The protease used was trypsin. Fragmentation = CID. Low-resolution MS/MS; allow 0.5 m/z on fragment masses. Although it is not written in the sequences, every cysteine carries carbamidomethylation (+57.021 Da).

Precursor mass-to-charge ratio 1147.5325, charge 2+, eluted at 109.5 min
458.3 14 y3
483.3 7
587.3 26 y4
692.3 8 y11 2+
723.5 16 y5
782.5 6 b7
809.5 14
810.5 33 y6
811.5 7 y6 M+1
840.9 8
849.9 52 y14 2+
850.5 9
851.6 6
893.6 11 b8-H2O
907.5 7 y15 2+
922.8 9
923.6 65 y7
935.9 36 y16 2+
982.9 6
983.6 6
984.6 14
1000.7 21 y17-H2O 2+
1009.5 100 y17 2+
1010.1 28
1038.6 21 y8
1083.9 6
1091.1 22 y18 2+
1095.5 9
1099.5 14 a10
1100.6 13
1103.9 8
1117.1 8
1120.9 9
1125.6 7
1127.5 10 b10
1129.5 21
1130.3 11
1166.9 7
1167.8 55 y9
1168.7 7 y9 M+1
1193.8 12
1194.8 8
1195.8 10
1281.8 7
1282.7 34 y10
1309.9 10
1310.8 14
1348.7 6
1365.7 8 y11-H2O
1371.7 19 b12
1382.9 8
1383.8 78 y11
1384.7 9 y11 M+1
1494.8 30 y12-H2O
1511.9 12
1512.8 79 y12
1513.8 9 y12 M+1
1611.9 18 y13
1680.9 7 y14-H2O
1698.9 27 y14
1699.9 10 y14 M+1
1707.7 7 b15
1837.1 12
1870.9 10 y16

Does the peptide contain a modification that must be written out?
Yes, the peptide is modified: a heavy SILAC label on K15 and a heavy SILAC label on R19.

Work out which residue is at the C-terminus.
Arginine, symbol R.

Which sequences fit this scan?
{"LYFGDSVETDEDISK[+8.0142]EWSR[+10.0083]": 0.99}

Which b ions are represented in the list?
b7, b10, b12 and b15.

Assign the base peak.
m/z 1009.5 represents y17 2+, namely the last 17 residues (FGDSVETDEDISKEWSR), charge 2+.

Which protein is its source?
Oligopeptidase F (NWMN_0870, A0A0H3KBV6), residues 496 to 514.

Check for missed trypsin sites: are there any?
None.